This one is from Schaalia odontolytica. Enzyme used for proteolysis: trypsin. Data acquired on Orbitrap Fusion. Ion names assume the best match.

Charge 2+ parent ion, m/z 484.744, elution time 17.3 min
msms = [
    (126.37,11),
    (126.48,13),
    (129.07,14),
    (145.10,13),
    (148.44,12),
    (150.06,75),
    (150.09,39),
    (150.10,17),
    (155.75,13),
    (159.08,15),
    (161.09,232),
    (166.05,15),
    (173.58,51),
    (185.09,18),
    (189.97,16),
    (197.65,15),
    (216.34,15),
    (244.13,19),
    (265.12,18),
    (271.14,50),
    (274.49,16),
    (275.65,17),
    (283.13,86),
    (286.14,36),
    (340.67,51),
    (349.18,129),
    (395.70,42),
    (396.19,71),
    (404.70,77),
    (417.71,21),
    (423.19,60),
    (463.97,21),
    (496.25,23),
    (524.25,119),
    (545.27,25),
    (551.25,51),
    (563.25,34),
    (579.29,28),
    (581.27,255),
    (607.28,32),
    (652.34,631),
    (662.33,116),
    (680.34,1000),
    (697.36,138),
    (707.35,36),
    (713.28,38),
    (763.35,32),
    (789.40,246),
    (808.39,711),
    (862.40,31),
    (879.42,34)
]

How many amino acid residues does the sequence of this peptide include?
10 residues.

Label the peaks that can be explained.
161.09 = y2+ +AA; 159.08 = b2+ +TG; 524.25 = b5+ +VHE; 581.27 = b6+ +G; 680.34 = b7+ +V; 340.67 = b7++; 808.39 = b8+ +Q; 404.70 = b8++; 879.42 = b9+ +A; 271.14 = y3-H2O+; 563.25 = b6-H2O+; 662.33 = b7-H2O+; 395.70 = b8-H2O++; 862.40 = b9-NH3+; 496.25 = a5+; 652.34 = a7+; 286.14 = int EGV

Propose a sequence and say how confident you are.
TGVHEGVQAA
ID confidence: 0.99
Other possibilities: nothing close

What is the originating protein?
Extracellular solute-binding protein (FOC40_02760, A0A857A5Y4), residues 421 to 430; number of other genes with the same peptide: 3.

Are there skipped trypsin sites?
Zero.

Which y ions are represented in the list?
y2.

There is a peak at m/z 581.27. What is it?
m/z 581.27 is labelled b6+, which refers to the first 6 residues (TGVHEG), charge 1+.